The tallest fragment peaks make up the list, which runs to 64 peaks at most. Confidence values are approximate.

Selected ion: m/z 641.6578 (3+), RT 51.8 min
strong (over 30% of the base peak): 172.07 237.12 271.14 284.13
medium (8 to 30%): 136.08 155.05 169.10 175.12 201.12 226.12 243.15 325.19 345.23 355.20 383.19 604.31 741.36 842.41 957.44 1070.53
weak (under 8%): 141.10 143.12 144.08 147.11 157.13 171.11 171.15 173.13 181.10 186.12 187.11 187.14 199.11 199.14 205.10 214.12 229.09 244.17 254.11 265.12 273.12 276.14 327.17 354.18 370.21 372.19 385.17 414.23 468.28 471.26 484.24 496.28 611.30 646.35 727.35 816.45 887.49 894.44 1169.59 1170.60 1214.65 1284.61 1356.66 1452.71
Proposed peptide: GNVVTPADVLDTHGSDAVR [99%]
PTMs: none; Formula: C80H131N25O30; Calculated monoisotopic mass: 1921.9494 Da; Error: +1.1 ppm; Intensity explained: 75%; Backbone bonds with an ion: 13 of 18; Measured neutral mass: 1921.952 Da; Order not shown by the fragments: G1-N2, P6-A7, G14-D16, A17-V18
Annotation:
| m/z | ion |
|---|---|
| 141.10 | PA-CO internal |
| 143.12 | AV-CO internal |
| 144.08 | a(2) |
| 155.05 | b(2)-NH3 |
| 169.10 | PA internal |
| 171.11 | AV internal |
| 171.15 | VV-CO internal |
| 172.07 | b(2) |
| 173.13 | VT-CO internal |
| 175.12 | y(1) |
| 181.10 | TP-H2O internal |
| 186.12 | NV-CO internal |
| 199.11 | TP internal |
| 199.14 | VV internal |
| 201.12 | VT internal |
| 214.12 | NV internal |
| 243.15 | a(3) |
| 254.11 | b(3)-NH3 |
| 271.14 | b(3) |
| 284.13 | PAD internal |
| 345.23 | y(3) |
| 370.21 | b(4) |
| 383.19 | PADV internal |
| 385.17 | TPAD internal |
| 471.26 | b(5) |
| 496.28 | PADVL internal |
| 604.31 | y(6) |
| 611.30 | PADVLD internal |
| 741.36 | y(7) |
| 842.41 | y(8) |
| 957.44 | y(9) |
| 1070.53 | y(10) |
| 1169.59 | y(11) |
| 1284.61 | y(12) |
| 1452.71 | y(14) |

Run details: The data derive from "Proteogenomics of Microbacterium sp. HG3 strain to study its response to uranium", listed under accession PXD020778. The sample under study is from Microbacterium sp. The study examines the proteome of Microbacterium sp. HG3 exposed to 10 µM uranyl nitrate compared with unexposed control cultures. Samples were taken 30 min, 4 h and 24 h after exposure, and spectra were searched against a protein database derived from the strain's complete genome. Sample conditions: strain: HG3. Enzymatic digestion was performed using trypsin. Instrument of acquisition: Q Exactive HF.